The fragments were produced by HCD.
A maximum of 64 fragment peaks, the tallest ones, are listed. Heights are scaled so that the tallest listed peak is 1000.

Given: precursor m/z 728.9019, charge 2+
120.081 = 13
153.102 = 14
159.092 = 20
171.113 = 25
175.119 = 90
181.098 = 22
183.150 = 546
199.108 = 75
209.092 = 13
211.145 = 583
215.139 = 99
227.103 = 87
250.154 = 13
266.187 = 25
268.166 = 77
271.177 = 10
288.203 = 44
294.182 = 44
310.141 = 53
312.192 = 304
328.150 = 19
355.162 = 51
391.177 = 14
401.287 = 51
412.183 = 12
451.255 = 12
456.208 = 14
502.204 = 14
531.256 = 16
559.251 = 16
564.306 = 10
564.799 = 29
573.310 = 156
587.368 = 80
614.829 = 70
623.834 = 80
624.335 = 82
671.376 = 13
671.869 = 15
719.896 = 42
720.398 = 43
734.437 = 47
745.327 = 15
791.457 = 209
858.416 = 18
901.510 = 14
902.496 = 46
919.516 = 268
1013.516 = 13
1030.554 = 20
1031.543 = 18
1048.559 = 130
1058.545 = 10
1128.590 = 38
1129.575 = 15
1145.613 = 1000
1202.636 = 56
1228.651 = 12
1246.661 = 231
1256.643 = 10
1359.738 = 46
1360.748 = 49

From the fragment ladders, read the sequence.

Precursor m/z 728.9019, charge 2+, neutral mass 1455.789 Da.

y ions: C-terminus first, starting mass water plus a proton (19.018):
y1 175.119: +156.101 = R
y2 288.203: +113.084 = L/I
y3 401.287: +113.084 = L/I
y4 587.368: +186.081 = W
y5 734.437: +147.069 = F
y6 791.457: +57.020 = G
y7 919.516: +128.059 = Q
y8 1048.559: +129.043 = E
y9 1145.613: +97.054 = P
y10 1246.661: +101.048 = T
y11 1359.738: +113.077 = L/I
Mass difference, last y ion to MH+: 97.06 = P

b ladder from the N-terminus, baseline proton = 1.007:
b2 211.145: +210.138 = a gap consistent with L/I + P
b3 312.192: +101.047 = T

Match = PLTPEQGFWLLR, mass (calc.) = 1455.787 Da. The steps do not tell L from I, so the letters chosen there are not shown by the ladders.

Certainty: almost certain, 99%
Identified fragments: {"1145.613": "y(9)", "211.145": "b(2)", "183.150": "a(2)", "312.192": "b(3)", "919.516": "y(7)", "1246.661": "y(10)", "791.457": "y(6)", "573.310": "y(9)²⁺", "1048.559": "y(8)", "215.139": "internal LT", "175.119": "y(1)", "227.103": "internal PE", "624.335": "y(10)²⁺+i", "623.834": "y(10)²⁺", "587.368": "y(4)", "199.108": "internal TP", "614.829": "y(10)-H2O²⁺", "310.141": "internal TPE-H2O", "401.287": "y(3)", "355.162": "internal PEQ", "1360.748": "y(11)+i", "734.437": "y(5)", "1359.738": "y(11)", "902.496": "y(7)-NH3", "288.203": "y(2)", "294.182": "b(3)-H2O", "720.398": "precursor-H2O²⁺+i", "719.896": "precursor-H2O²⁺", "1128.590": "y(9)-NH3", "564.799": "y(9)-NH3²⁺", "171.113": "internal TP-CO", "181.098": "internal TP-H2O", "159.092": "immonium W", "1030.554": "y(8)-H2O", "328.150": "internal TPE", "559.251": "internal PEQGF", "671.869": "y(11)-NH3²⁺", "745.327": "internal PEQGFW", "391.177": "internal GFW", "456.208": "internal TPEQ", "671.376": "y(11)-H2O²⁺", "209.092": "internal PE-H2O", "120.081": "immonium F", "1228.651": "y(10)-H2O", "412.183": "internal PEQG", "564.306": "y(9)-H2O²⁺", "271.177": "y(2)-NH3"}